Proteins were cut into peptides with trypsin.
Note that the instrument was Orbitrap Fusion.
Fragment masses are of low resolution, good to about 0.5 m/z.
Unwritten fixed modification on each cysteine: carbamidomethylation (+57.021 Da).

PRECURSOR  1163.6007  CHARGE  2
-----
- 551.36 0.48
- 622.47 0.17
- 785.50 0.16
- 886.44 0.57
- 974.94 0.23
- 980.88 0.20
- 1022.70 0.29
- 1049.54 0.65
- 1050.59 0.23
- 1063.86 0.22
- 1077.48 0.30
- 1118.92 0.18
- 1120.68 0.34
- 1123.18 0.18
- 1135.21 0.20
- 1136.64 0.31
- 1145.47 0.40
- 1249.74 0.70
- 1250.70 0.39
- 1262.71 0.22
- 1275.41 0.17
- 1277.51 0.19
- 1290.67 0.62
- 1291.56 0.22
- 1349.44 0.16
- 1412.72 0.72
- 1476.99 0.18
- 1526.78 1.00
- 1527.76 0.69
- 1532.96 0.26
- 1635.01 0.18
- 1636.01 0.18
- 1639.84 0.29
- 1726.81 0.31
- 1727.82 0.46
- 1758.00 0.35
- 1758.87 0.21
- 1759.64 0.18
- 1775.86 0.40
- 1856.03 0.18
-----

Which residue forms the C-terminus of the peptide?
K = lysine.

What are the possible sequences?
LSTLGQSINYEAYTYAPPPIK
Posterior probability: 99%

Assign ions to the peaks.
* 551.36 = y5
* 622.47 = y6
* 785.50 = y7
* 886.44 = y8
* 1049.54 = y9
* 1050.59 = y9 M+1
* 1063.86 = y19^2+
* 1077.48 = b10
* 1120.68 = y10
* 1249.74 = y11
* 1250.70 = y11 M+1
* 1277.51 = b12
* 1412.72 = y12
* 1526.78 = y13
* 1527.76 = y13 M+1
* 1639.84 = y14
* 1726.81 = y15
* 1775.86 = b16

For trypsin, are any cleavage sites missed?
There are none.

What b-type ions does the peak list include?
b10, b12 and b16.